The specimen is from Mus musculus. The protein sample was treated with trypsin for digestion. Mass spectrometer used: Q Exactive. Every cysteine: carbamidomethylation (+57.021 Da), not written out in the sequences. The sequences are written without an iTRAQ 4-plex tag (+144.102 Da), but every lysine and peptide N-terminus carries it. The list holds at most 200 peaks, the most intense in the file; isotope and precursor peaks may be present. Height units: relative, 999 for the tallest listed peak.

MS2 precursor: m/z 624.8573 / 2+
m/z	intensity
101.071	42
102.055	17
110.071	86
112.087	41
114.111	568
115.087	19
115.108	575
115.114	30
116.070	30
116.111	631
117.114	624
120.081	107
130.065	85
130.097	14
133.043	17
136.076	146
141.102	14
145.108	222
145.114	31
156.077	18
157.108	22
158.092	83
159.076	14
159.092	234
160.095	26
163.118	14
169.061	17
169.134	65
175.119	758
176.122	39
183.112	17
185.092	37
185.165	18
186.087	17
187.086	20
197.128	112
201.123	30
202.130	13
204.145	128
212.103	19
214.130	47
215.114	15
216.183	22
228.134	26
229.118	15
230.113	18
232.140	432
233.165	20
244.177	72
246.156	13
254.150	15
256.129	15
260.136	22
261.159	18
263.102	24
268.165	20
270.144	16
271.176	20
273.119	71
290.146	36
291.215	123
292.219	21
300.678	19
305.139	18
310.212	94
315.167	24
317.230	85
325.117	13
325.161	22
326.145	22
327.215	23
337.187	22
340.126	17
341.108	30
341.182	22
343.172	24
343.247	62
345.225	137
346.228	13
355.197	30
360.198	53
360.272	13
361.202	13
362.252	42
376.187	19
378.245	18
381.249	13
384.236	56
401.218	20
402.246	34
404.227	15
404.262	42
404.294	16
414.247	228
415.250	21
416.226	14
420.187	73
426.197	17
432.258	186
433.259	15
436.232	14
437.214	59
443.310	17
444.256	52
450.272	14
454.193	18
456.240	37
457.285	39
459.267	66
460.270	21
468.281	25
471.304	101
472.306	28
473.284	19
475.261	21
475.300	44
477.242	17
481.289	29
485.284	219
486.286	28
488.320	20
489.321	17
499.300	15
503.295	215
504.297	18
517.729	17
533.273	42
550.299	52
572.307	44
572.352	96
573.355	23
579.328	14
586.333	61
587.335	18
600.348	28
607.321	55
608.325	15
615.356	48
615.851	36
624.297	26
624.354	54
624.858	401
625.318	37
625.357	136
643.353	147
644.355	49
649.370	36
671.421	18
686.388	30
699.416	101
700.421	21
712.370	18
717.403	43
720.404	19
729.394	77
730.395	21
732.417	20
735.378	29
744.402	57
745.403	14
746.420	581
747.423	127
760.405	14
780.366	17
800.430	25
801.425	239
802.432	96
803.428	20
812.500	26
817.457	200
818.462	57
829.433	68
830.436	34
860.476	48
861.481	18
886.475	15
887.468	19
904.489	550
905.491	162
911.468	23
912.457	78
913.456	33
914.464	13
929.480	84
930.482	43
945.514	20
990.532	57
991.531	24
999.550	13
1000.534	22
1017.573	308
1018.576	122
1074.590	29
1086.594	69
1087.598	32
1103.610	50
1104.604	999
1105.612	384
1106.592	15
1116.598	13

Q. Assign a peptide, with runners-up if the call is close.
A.
1. SISAPVIFDR 0.99

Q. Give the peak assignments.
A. 112.087 (Imm-R-NH3), 114.111 (reporter ion), 115.108 (reporter ion), 115.114 (reporter ion), 116.111 (reporter ion), 117.114 (reporter ion), 120.081 (Imm-F), 145.108 (tag ion), 157.108 (y1-H2O), 158.092 (y1-NH3), 159.076 (internal SA), 169.134 (internal PV-CO), 175.119 (y1), 176.122 (y1 M+1), 183.112 (internal IS-H2O), 197.128 (internal PV), 201.123 (internal IS), 204.145 (a1), 232.140 (b1), 233.165 (internal IF-CO), 256.129 (internal SAP), 261.159 (internal IF), 263.102 (internal FD), 268.165 (internal APV), 273.119 (y2-NH3), 290.146 (y2), 310.212 (internal PVI), 317.230 (a2), 327.215 (b2-H2O), 345.225 (b2), 346.228 (b2 M+1), 355.197 (internal SAPV), 376.187 (internal IFD), 381.249 (internal APVI), 404.262 (a3), 414.247 (b3-H2O), 415.250 (b3-H2O M+1), 420.187 (y3-NH3), 432.258 (b3), 433.259 (b3 M+1), 437.214 (y3), 475.300 (a4), 485.284 (b4-H2O), 486.286 (b4-H2O M+1), 503.295 (b4), 504.297 (b4 M+1), 533.273 (y4-NH3), 550.299 (y4), 572.307 (internal PVIFD), 572.352 (a5), 573.355 (a5 M+1), 600.348 (b5), 624.858 (precursor 2+), 625.357 (precursor 2+ M+1), 649.370 (y5), 671.421 (a6), 699.416 (b6), 700.421 (b6 M+1), 729.394 (y6-NH3), 730.395 (y6-NH3 M+1), 746.420 (y6), 747.423 (y6 M+1), 800.430 (y7-NH3), 812.500 (b7), 817.457 (y7), 818.462 (y7 M+1), 886.475 (y8-H2O), 887.468 (y8-NH3), 904.489 (y8), 905.491 (y8 M+1), 1017.573 (y9), 1018.576 (y9 M+1), 1074.590 (b9)

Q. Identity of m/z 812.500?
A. m/z 812.500 corresponds to b7, i.e. the first 7 residues (SISAPVI), charge 1+.

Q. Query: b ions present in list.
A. b1, b2, b3, b4, b5, b6, b7 and b9.